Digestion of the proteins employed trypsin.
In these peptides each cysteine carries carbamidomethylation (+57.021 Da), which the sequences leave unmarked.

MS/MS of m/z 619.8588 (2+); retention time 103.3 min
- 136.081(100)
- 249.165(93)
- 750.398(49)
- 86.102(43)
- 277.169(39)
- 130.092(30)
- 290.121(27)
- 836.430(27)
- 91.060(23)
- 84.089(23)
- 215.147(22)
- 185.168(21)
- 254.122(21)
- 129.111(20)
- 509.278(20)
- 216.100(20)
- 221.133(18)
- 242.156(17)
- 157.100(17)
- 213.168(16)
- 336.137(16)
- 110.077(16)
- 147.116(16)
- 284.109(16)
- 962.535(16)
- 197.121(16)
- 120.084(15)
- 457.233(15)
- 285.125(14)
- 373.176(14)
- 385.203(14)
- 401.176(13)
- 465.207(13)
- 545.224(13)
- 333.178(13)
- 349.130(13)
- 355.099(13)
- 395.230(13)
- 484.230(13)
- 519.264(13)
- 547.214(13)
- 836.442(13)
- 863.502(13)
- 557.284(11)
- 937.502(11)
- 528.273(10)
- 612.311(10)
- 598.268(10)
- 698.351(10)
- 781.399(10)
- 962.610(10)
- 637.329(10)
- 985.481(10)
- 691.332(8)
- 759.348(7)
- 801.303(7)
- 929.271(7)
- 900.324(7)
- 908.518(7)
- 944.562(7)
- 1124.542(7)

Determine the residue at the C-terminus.
Lysine (K).

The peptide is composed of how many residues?
10 amino acid residues.

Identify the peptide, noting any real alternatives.
YIVILQNTFK (0.99)

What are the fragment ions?
mz,ion
136.08,a1
249.17,a2
750.40,y6
509.28,y4
147.12,y1
962.54,y8
395.23,y3
863.50,y7
637.33,y5
944.56,y8-H2O

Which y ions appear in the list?
y1, y3, y4, y5, y6, y7 and y8.

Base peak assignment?
The m/z 136.081 peak is a1, meaning the first residue (Y), charge 1+, minus CO.

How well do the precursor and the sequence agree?
Error in ppm: -3.2 (calculated m/z 619.8608).

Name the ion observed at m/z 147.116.
m/z 147.116 is identified as y1, representing the last residue (K), charge 1+.